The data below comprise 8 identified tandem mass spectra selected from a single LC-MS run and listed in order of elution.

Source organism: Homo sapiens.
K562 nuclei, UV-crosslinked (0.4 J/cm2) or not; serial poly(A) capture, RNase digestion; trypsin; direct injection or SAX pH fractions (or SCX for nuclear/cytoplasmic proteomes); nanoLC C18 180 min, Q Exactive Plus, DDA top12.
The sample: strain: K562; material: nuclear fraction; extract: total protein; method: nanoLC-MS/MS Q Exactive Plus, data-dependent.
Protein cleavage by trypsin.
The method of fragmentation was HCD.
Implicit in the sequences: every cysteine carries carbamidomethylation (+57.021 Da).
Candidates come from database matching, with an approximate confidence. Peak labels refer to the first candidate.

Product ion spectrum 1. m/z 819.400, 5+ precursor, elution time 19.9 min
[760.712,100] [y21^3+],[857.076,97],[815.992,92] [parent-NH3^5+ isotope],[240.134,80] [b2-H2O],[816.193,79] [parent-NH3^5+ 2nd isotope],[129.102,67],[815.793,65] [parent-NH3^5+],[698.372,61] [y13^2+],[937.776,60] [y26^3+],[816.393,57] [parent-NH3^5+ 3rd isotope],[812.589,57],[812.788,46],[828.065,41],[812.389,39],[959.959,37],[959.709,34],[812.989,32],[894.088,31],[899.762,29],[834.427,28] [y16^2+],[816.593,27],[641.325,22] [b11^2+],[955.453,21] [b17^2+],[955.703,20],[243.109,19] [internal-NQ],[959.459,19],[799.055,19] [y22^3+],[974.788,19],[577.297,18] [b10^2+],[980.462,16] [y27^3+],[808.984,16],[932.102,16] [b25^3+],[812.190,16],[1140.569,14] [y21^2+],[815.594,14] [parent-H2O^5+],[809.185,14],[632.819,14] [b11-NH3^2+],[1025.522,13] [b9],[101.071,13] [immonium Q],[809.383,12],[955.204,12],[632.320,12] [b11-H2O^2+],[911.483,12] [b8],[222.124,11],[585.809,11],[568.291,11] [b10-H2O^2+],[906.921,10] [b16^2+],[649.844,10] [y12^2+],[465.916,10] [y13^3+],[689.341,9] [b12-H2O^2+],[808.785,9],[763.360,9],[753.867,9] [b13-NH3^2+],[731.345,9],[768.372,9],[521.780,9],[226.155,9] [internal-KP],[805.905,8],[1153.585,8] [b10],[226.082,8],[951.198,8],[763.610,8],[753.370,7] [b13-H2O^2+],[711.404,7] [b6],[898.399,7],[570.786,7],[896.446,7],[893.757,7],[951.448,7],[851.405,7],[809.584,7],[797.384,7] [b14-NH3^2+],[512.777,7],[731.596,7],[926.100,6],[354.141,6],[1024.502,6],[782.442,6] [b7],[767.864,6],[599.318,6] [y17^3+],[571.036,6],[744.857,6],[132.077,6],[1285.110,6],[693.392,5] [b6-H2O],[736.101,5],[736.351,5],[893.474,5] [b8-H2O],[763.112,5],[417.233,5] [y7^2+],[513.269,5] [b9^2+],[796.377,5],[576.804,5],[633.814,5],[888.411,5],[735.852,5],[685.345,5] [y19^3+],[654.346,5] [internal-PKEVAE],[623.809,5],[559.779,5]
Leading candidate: EKPKEVAENQQNQSSDPEEEKGSQPPPAAESQSSLRR selected as M+1 (strong)
Monoisotopic mass: 4090.9428 Da
Organism: Homo sapiens

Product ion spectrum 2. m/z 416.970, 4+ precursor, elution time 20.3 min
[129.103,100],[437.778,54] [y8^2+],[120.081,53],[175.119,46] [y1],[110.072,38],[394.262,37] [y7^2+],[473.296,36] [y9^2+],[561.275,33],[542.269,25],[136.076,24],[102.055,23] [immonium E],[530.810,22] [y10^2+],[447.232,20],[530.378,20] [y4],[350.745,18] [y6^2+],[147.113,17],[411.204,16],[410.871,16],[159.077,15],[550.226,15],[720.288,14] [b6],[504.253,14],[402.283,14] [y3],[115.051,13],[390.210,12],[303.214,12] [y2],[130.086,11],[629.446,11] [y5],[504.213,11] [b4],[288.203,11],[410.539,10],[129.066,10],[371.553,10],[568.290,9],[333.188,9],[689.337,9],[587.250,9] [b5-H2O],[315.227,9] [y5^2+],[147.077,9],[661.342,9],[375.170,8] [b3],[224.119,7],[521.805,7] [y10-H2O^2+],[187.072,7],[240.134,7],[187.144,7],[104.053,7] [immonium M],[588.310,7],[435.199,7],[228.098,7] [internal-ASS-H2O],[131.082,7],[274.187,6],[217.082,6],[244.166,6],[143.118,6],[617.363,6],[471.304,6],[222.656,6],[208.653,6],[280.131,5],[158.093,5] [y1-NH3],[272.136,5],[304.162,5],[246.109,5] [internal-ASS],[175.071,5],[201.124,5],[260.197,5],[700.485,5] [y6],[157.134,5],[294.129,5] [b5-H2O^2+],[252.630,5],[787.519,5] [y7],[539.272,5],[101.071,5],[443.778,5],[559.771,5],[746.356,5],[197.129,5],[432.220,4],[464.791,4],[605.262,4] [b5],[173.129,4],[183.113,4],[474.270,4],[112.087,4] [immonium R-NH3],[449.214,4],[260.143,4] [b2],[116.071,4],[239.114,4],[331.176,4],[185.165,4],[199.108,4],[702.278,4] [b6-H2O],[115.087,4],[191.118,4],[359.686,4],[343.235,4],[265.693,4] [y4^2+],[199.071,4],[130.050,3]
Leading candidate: KMDETDASSAVKVKR (very strong)
Monoisotopic mass: 1663.8563 Da
Organism: Homo sapiens

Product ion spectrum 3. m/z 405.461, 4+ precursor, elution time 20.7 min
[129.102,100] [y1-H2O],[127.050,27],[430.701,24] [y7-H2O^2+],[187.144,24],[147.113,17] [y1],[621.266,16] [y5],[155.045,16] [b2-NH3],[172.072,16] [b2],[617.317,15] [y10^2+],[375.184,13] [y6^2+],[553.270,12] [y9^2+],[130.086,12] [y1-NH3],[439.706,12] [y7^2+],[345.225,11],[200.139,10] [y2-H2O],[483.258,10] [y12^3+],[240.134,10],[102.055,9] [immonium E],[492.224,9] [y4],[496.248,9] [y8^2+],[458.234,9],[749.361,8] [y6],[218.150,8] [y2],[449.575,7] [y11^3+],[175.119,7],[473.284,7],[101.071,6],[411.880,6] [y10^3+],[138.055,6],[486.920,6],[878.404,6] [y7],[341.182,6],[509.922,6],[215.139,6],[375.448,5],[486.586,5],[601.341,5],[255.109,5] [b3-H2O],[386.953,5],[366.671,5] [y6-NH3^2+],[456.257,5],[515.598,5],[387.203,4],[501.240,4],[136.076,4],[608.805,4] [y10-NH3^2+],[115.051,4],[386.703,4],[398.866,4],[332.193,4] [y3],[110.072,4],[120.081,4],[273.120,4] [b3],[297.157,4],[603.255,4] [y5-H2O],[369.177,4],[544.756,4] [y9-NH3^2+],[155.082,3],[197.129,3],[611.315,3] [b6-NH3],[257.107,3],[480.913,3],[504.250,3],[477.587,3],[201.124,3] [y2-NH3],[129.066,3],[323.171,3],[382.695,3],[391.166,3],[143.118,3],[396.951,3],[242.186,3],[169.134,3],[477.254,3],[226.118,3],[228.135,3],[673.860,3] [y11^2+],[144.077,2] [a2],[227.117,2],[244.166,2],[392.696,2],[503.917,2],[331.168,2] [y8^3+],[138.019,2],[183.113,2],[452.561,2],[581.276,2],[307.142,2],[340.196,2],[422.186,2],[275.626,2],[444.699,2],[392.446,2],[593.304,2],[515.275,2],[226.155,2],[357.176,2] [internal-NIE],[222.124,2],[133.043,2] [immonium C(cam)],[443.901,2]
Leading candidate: GNTLKNIEKECNAK (very strong)
Monoisotopic mass: 1617.8145 Da
Organism: Homo sapiens

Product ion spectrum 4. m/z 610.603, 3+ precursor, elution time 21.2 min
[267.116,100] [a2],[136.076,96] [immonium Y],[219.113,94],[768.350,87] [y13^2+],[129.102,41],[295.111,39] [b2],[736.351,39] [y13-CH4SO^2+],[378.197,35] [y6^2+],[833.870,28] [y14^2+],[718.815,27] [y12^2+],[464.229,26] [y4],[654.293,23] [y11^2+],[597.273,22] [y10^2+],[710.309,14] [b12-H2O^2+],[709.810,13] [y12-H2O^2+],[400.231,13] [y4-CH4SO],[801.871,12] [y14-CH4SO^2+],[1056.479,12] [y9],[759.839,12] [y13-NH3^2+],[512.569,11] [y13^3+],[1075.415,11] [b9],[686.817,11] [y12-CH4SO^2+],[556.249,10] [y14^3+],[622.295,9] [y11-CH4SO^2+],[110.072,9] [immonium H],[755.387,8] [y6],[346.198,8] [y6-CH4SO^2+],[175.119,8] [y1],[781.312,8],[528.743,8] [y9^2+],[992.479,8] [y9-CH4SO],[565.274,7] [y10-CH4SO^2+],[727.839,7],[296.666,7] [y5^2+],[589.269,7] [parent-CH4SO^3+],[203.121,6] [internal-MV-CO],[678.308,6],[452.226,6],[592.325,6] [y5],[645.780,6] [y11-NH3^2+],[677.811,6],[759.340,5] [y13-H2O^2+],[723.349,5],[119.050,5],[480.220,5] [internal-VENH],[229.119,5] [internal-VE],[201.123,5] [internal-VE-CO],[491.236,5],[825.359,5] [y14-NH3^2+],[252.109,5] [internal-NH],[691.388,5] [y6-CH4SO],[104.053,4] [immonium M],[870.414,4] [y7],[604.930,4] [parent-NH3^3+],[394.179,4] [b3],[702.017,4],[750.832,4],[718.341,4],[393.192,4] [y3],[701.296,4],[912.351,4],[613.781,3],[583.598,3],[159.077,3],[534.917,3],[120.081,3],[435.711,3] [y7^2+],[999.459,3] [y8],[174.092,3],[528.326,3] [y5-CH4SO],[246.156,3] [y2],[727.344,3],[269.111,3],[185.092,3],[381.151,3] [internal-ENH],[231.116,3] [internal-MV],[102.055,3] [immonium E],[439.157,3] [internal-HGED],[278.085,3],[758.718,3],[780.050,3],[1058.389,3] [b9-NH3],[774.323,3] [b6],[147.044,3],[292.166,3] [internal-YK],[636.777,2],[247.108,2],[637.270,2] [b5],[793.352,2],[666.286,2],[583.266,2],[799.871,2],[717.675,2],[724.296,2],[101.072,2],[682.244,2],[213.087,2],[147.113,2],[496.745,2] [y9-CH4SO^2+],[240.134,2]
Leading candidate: YMVENHGEDYKAM(+15.99)AR (very strong)
Monoisotopic mass: 1828.7873 Da
Organism: Homo sapiens

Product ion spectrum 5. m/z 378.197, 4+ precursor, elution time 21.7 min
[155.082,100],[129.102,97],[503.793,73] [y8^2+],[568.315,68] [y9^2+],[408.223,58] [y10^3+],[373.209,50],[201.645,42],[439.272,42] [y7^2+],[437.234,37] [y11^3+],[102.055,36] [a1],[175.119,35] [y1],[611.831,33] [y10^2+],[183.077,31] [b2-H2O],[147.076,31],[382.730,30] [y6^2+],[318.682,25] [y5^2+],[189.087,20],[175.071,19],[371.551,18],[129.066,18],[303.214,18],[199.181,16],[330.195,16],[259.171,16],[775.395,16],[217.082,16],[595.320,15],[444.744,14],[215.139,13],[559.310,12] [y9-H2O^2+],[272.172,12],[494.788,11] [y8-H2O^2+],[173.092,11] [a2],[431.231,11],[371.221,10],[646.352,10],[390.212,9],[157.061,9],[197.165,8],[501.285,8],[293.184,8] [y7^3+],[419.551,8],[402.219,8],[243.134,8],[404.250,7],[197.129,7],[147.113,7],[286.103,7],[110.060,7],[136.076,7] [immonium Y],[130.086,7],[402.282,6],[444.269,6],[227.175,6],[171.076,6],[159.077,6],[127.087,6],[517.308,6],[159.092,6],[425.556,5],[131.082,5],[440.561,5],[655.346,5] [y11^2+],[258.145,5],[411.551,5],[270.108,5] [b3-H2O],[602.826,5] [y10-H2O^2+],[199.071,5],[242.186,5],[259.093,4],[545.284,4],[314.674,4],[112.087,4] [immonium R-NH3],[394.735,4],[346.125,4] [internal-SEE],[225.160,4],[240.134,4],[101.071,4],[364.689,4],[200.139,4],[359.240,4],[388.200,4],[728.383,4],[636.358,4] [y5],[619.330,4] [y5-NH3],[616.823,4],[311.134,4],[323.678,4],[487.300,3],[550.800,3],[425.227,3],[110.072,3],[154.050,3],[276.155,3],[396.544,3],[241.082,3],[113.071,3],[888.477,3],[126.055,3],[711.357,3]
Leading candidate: EASSEELKAAYRR (very strong)
Monoisotopic mass: 1508.7583 Da
Organism: Homo sapiens

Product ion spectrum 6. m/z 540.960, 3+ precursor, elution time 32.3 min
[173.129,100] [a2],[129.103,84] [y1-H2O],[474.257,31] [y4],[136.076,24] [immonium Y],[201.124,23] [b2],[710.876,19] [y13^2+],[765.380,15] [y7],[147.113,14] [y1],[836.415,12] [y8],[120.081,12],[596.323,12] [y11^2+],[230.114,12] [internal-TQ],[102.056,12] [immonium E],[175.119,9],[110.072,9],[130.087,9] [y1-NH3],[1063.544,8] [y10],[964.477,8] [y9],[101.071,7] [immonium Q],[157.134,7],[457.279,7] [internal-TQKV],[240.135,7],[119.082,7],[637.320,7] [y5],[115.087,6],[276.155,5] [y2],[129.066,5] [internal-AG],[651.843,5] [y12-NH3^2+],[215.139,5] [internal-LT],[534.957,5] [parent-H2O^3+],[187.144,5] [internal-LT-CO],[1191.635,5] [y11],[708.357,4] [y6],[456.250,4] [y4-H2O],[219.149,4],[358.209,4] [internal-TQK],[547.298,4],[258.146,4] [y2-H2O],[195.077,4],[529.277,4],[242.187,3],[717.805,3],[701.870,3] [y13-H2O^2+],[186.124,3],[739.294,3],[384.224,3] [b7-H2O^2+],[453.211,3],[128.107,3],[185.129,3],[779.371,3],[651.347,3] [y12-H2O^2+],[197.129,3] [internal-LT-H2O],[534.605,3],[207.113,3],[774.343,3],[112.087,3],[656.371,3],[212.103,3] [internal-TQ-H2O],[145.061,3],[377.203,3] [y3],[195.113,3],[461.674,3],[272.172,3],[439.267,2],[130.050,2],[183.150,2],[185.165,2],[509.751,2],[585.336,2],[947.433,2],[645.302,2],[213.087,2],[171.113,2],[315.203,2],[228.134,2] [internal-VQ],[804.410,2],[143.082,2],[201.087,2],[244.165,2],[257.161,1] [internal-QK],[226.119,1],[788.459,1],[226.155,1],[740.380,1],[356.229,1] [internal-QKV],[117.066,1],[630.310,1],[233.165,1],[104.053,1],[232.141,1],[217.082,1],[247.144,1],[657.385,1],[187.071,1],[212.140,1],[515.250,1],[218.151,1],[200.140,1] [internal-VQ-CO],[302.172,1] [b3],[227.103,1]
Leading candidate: SLTQKVQAGAYPTEK (very strong)
Monoisotopic mass: 1619.8519 Da
Organism: Homo sapiens

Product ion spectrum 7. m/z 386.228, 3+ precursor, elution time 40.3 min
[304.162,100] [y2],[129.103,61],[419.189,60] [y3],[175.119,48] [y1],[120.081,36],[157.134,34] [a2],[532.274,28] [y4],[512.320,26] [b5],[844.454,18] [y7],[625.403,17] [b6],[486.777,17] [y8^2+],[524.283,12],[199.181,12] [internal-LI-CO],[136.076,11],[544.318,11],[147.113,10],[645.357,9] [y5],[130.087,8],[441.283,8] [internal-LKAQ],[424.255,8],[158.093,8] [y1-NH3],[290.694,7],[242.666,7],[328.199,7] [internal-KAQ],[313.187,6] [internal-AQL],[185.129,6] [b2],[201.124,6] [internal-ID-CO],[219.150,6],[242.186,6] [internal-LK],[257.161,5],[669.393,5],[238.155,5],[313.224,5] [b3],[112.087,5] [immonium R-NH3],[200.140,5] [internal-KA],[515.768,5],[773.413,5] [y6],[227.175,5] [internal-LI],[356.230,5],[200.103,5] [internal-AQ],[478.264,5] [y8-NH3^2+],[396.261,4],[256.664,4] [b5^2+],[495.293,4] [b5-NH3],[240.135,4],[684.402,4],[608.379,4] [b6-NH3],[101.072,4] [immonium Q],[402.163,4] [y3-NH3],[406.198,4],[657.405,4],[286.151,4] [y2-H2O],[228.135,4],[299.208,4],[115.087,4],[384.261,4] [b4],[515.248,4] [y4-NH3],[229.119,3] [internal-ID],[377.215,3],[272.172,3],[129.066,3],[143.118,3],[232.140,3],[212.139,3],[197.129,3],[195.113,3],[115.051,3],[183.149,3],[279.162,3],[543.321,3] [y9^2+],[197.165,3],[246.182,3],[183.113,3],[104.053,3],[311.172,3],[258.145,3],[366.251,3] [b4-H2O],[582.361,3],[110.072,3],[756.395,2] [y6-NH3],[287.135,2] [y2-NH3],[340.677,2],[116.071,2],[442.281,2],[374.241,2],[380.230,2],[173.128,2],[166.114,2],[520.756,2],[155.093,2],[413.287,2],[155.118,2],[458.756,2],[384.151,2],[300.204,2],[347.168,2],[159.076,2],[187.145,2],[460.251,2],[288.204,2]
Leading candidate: ALKAQLIDER (very strong)
Monoisotopic mass: 1155.6612 Da
Organism: Homo sapiens

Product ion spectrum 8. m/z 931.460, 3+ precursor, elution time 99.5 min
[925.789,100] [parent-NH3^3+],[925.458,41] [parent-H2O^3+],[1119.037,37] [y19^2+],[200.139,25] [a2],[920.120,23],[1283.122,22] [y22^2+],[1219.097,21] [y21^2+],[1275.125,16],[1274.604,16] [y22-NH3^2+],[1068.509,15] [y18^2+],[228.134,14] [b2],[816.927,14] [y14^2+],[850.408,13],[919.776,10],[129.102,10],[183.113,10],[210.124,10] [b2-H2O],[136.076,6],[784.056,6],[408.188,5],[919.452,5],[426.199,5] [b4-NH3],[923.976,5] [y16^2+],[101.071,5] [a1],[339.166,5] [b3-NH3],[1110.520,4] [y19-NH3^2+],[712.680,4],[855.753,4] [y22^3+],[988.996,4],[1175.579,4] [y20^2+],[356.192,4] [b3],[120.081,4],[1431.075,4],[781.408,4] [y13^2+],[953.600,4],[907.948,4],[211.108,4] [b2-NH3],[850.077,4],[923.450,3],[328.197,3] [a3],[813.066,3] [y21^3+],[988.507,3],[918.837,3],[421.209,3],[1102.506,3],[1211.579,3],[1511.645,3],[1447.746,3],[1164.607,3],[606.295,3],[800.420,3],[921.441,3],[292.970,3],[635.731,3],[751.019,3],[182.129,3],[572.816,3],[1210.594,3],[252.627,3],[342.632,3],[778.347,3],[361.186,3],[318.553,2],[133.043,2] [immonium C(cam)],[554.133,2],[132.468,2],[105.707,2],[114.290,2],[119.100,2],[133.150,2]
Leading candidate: QVQSLTCEVDALKGTNESLERQMR (strong)
Monoisotopic mass: 2791.3593 Da
Organism: Homo sapiens